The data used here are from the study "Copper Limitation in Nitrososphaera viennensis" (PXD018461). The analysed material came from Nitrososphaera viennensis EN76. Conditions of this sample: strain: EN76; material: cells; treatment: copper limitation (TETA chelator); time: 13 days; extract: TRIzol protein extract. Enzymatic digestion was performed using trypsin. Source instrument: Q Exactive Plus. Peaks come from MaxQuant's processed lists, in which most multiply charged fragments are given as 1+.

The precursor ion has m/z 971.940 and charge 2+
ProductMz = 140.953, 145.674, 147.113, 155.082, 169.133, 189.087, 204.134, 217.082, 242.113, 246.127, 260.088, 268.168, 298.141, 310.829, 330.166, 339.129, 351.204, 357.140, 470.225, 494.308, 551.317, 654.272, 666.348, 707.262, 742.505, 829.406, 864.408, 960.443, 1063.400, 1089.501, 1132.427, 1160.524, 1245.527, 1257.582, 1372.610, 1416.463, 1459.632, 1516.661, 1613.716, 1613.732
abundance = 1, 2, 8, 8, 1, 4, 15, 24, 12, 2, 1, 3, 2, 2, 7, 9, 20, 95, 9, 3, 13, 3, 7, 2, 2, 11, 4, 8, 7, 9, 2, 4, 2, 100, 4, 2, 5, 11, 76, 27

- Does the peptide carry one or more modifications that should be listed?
  Nope.

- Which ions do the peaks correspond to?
  147.11 y1; 204.13 y2; 351.20 y3; 551.32 y5; 666.35 y6; 829.41 y7; 960.44 y8; 1089.50 y9; 1160.52 y10; 1257.58 y11; 1372.61 y12; 1459.63 y13; 1516.66 y14; 1613.72 y15; 217.08 b2; 330.17 b3; 189.09 a2; 155.08 int PG; 242.11 int PGS; 260.09 int GSD; 268.17 int LPG; 298.14 int PAE; 357.14 int PGSD

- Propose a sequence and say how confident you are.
  TDLPGSDPAEMYDSLFGK
Certainty: confident

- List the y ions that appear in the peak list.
  y1, y2, y3, y5, y6, y7, y8, y9, y10, y11, y12, y13, y14 and y15.

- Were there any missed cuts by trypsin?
  None were missed.

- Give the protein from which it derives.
  Beta-lactamase-like protein (gloB, A0A060HLI7), residues 141 to 158.